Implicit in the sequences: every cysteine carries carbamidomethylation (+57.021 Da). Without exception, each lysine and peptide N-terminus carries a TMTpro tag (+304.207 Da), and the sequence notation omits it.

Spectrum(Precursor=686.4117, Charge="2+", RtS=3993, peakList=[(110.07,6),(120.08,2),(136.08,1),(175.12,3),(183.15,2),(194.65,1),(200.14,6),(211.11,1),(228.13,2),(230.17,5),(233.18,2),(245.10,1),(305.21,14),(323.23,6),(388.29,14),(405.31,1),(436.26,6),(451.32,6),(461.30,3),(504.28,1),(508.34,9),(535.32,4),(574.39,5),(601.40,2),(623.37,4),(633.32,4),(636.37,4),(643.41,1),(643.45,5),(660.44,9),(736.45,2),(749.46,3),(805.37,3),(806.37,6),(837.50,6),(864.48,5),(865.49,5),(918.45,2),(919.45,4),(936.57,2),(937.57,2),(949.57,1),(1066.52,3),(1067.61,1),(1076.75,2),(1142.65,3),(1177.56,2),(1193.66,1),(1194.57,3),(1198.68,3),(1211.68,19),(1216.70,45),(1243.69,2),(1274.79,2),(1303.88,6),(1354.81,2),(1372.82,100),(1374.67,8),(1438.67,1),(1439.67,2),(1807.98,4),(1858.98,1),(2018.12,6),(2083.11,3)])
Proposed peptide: MVTIDGK
Confidence: 90%
Competing matches: none in contention
Elemental formula: C48[13C]14H108N10[15N]4O17S | Monoisotopic mass: 1370.8089 Da | Intensity explained: 16% | Cleavages seen: 6 of 6 | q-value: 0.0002 | Observed mass: 1370.809 Da
Ions assigned:
* 451.32 = y1
* 508.34 = y2
* 623.37 = y3
* 736.45 = y4
* 837.50 = y5
* 936.57 = y6
* 436.26 = b1
* 535.32 = b2
* 636.37 = b3
* 749.46 = b4
* 864.48 = b5
* 305.21 = tag ion

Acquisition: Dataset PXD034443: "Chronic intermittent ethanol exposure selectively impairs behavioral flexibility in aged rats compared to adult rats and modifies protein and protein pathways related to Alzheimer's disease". Source organism: Rattus norvegicus. Sample conditions: material: hippocampus; time: young adult (8 weeks old at start); tmt mix: ethanol gavage and water gavage rats; fraction: 9. Cleavage enzyme: trypsin. Acquisition instrument: Q Exactive HF.